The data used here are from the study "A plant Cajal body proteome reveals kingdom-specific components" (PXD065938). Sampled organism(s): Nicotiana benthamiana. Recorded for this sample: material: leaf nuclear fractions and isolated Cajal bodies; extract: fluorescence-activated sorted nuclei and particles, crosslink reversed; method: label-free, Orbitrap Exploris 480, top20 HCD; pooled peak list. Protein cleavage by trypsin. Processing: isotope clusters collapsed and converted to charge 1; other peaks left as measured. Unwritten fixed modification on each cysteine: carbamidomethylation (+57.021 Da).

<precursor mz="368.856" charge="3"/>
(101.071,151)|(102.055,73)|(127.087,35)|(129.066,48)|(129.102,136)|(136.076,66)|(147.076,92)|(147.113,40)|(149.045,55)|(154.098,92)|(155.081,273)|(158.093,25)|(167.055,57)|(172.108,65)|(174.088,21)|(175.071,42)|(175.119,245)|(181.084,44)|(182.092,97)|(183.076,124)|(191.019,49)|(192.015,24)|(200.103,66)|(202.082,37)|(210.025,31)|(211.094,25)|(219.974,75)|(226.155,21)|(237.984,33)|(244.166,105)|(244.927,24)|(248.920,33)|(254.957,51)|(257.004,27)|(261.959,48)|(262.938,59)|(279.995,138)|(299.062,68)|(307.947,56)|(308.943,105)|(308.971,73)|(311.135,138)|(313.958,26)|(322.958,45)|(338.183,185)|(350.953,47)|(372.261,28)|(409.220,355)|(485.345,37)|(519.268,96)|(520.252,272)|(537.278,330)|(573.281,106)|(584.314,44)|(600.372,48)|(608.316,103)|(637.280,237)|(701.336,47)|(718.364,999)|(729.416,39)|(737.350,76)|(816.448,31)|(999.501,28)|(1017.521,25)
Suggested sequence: SSNSEEVKPK [probable]
Theoretical neutral mass: 1103.5459 Da
Cleavages seen: 8 of 9
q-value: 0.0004
Precursor neutral mass: 1103.546 Da
Residues the ladder does not order: E6-V7
Fragment ions: imm. E (102.055) | y1-H2O+ (129.102) | a2+ (147.076) | y1+ (147.113) | b2+ (175.071) | y2-H2O+ (226.155) | y2+ (244.166) | y3+ (372.261) | y5+ (600.372) | y6+ (729.416) | y7+ (816.448) | y9+ (1017.521)